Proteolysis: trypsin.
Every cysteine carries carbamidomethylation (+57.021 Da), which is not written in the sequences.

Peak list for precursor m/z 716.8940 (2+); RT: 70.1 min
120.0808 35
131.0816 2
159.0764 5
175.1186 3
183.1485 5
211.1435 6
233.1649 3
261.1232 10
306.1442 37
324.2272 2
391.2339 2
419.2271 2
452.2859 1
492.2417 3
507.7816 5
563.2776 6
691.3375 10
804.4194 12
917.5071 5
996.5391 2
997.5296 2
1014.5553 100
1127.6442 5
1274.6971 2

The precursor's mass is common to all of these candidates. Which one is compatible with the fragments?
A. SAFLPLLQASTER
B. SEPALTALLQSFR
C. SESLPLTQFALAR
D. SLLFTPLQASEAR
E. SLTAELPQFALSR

A, namely SAFLPLLQASTER. Matches (b and y ions) = 13 for A, 1 for B, 1 for C, 1 for D and 1 for E.

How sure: 99%
Fragment ions: 120.0808 immonium F | 131.0816 a2 | 159.0764 b2 | 175.1186 y1 | 183.1485 internal-LP-CO | 211.1435 internal-LP | 306.1442 b3 | 324.2272 internal-LPL | 391.2339 a4 | 419.2271 b4 | 452.2859 internal-PLLQ | 492.2417 y4 | 507.7816 y9^2+ | 563.2776 y5 | 691.3375 y6 | 804.4194 y7 | 917.5071 y8 | 996.5391 y9-H2O | 997.5296 y9-NH3 | 1014.5553 y9 | 1127.6442 y10 | 1274.6971 y11